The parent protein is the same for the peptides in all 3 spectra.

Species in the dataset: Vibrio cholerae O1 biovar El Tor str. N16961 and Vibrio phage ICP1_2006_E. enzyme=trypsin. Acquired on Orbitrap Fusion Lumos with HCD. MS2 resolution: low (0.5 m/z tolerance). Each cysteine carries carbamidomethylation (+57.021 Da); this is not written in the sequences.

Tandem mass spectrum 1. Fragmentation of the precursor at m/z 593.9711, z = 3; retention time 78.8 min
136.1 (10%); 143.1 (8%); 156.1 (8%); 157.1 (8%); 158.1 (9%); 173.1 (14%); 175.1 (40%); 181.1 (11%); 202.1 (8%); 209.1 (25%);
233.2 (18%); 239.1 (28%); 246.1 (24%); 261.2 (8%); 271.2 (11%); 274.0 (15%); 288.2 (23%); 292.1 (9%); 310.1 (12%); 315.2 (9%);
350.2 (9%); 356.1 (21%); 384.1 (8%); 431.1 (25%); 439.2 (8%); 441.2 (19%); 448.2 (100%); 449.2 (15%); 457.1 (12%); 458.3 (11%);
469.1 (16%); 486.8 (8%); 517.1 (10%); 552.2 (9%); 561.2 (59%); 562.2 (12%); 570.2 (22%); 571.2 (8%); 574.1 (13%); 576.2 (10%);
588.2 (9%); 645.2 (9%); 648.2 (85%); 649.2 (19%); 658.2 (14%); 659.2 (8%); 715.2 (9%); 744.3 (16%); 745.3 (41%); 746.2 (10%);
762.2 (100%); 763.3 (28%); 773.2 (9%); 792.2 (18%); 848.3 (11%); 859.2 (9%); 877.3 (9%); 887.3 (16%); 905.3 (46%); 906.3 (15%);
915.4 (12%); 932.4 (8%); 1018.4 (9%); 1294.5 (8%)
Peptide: IFAHTYDGLNSLCLR
Conf.: very strong, 99%
Could also be: n/a
Peak annotations:
136.1 (10%) immonium Y; 143.1 (8%) n/a; 156.1 (8%) n/a; 157.1 (8%) n/a; 158.1 (9%) n/a; 173.1 (14%) n/a; 175.1 (40%) y1; 181.1 (11%) n/a; 202.1 (8%) n/a; 209.1 (25%) n/a;
233.2 (18%) a2; 239.1 (28%) n/a; 246.1 (24%) n/a; 261.2 (8%) b2; 271.2 (11%) n/a; 274.0 (15%) n/a; 288.2 (23%) y2; 292.1 (9%) n/a; 310.1 (12%) n/a; 315.2 (9%) n/a;
350.2 (9%) n/a; 356.1 (21%) n/a; 384.1 (8%) n/a; 431.1 (25%) y3-NH3; 439.2 (8%) n/a; 441.2 (19%) a4; 448.2 (100%) y3; 449.2 (15%) y3 13C; 457.1 (12%) n/a; 458.3 (11%) n/a;
469.1 (16%) b4; 486.8 (8%) n/a; 517.1 (10%) n/a; 552.2 (9%) b5-H2O; 561.2 (59%) y4; 562.2 (12%) y4 13C; 570.2 (22%) b5; 571.2 (8%) b5 13C; 574.1 (13%) n/a; 576.2 (10%) n/a;
588.2 (9%) p-H2O^3; 645.2 (9%) n/a; 648.2 (85%) y5; 649.2 (19%) y5 13C; 658.2 (14%) n/a; 659.2 (8%) n/a; 715.2 (9%) b6-H2O; 744.3 (16%) y6-H2O; 745.3 (41%) y6-NH3; 746.2 (10%) y6-NH3 13C;
762.2 (100%) y6; 763.3 (28%) y6 13C; 773.2 (9%) n/a; 792.2 (18%) n/a; 848.3 (11%) b7; 859.2 (9%) n/a; 877.3 (9%) n/a; 887.3 (16%) b8-H2O; 905.3 (46%) b8; 906.3 (15%) b8 13C;
915.4 (12%) y8-NH3; 932.4 (8%) y8; 1018.4 (9%) b9; 1294.5 (8%) y11-NH3

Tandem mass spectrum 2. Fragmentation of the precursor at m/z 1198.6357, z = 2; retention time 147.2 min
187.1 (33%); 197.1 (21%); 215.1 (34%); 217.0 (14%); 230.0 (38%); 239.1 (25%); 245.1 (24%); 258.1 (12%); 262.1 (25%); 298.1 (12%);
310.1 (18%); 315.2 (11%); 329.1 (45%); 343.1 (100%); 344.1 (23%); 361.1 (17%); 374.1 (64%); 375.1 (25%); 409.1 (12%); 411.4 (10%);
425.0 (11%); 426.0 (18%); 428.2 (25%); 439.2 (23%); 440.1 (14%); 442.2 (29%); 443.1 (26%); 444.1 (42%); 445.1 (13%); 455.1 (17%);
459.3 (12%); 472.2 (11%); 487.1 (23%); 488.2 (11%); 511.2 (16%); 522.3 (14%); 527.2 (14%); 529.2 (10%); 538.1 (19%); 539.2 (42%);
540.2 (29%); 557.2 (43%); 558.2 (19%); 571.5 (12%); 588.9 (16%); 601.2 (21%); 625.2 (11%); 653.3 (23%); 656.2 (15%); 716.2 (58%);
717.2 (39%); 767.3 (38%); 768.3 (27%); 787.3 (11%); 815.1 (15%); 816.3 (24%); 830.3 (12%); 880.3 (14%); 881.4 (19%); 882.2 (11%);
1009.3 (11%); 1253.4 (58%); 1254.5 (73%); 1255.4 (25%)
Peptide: ITINDIVFNIPFEINDVYEK
Conf.: very strong, 99%
Could also be: n/a
Peak annotations:
187.1 (33%) a2; 197.1 (21%) b2-H2O; 215.1 (34%) b2; 217.0 (14%) n/a; 230.0 (38%) n/a; 239.1 (25%) n/a; 245.1 (24%) n/a; 258.1 (12%) y2-H2O; 262.1 (25%) n/a; 298.1 (12%) n/a;
310.1 (18%) b3-H2O; 315.2 (11%) n/a; 329.1 (45%) n/a; 343.1 (100%) n/a; 344.1 (23%) n/a; 361.1 (17%) n/a; 374.1 (64%) n/a; 375.1 (25%) n/a; 409.1 (12%) n/a; 411.4 (10%) n/a;
425.0 (11%) n/a; 426.0 (18%) n/a; 428.2 (25%) n/a; 439.2 (23%) y3; 440.1 (14%) n/a; 442.2 (29%) b4; 443.1 (26%) n/a; 444.1 (42%) n/a; 445.1 (13%) n/a; 455.1 (17%) n/a;
459.3 (12%) n/a; 472.2 (11%) n/a; 487.1 (23%) n/a; 488.2 (11%) n/a; 511.2 (16%) n/a; 522.3 (14%) n/a; 527.2 (14%) n/a; 529.2 (10%) a5; 538.1 (19%) y4; 539.2 (42%) b5-H2O;
540.2 (29%) n/a; 557.2 (43%) b5; 558.2 (19%) b5 13C; 571.5 (12%) n/a; 588.9 (16%) n/a; 601.2 (21%) n/a; 625.2 (11%) n/a; 653.3 (23%) y5 or b6-NH3; 656.2 (15%) n/a; 716.2 (58%) n/a;
717.2 (39%) n/a; 767.3 (38%) y6; 768.3 (27%) n/a; 787.3 (11%) n/a; 815.1 (15%) n/a; 816.3 (24%) n/a; 830.3 (12%) n/a; 880.3 (14%) y7; 881.4 (19%) n/a; 882.2 (11%) n/a;
1009.3 (11%) y8; 1253.4 (58%) y10; 1254.5 (73%) n/a; 1255.4 (25%) n/a

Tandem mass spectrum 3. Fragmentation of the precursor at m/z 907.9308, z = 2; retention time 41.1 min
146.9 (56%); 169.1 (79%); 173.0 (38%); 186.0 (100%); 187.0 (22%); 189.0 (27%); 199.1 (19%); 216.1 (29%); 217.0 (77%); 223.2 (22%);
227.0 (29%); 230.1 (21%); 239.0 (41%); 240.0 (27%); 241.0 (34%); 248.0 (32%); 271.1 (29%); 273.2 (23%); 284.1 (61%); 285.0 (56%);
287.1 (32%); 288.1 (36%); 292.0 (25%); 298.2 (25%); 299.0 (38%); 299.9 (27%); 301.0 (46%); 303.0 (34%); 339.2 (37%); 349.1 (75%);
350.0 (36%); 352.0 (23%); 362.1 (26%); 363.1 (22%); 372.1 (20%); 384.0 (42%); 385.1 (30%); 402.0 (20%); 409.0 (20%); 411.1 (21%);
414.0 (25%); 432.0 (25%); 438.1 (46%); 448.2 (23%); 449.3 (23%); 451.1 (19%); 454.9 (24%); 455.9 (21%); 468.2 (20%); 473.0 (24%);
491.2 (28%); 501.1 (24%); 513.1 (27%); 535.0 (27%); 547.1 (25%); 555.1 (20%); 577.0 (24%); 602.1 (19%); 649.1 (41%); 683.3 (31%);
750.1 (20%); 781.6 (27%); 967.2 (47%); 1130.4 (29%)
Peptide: GQDTVGQYSETNSVTTK
Conf.: very strong, 99%
Could also be: n/a
Peak annotations:
146.9 (56%) y1; 169.1 (79%) n/a; 173.0 (38%) n/a; 186.0 (100%) b2; 187.0 (22%) n/a; 189.0 (27%) n/a; 199.1 (19%) n/a; 216.1 (29%) n/a; 217.0 (77%) n/a; 223.2 (22%) n/a;
227.0 (29%) n/a; 230.1 (21%) y2-H2O; 239.0 (41%) n/a; 240.0 (27%) n/a; 241.0 (34%) n/a; 248.0 (32%) y2; 271.1 (29%) n/a; 273.2 (23%) n/a; 284.1 (61%) n/a; 285.0 (56%) n/a;
287.1 (32%) n/a; 288.1 (36%) n/a; 292.0 (25%) n/a; 298.2 (25%) n/a; 299.0 (38%) n/a; 299.9 (27%) n/a; 301.0 (46%) b3; 303.0 (34%) n/a; 339.2 (37%) n/a; 349.1 (75%) y3;
350.0 (36%) n/a; 352.0 (23%) n/a; 362.1 (26%) n/a; 363.1 (22%) n/a; 372.1 (20%) n/a; 384.0 (42%) b4-H2O; 385.1 (30%) n/a; 402.0 (20%) b4; 409.0 (20%) n/a; 411.1 (21%) n/a;
414.0 (25%) n/a; 432.0 (25%) n/a; 438.1 (46%) n/a; 448.2 (23%) y4; 449.3 (23%) n/a; 451.1 (19%) n/a; 454.9 (24%) n/a; 455.9 (21%) n/a; 468.2 (20%) n/a; 473.0 (24%) n/a;
491.2 (28%) n/a; 501.1 (24%) b5; 513.1 (27%) n/a; 535.0 (27%) n/a; 547.1 (25%) n/a; 555.1 (20%) n/a; 577.0 (24%) n/a; 602.1 (19%) n/a; 649.1 (41%) y6; 683.3 (31%) n/a;
750.1 (20%) n/a; 781.6 (27%) n/a; 967.2 (47%) n/a; 1130.4 (29%) n/a

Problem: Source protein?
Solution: Uncharacterized protein ORF126 (ORF126, F1D1E9, Vibrio phage).

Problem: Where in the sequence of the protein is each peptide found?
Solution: IFAHTYDGLNSLCLR (48-62), GQDTVGQYSETNSVTTK (108-124), ITINDIVFNIPFEINDVYEK (130-149).

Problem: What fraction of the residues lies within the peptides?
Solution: The peptides include 52 of the 185 residues of the protein (28%).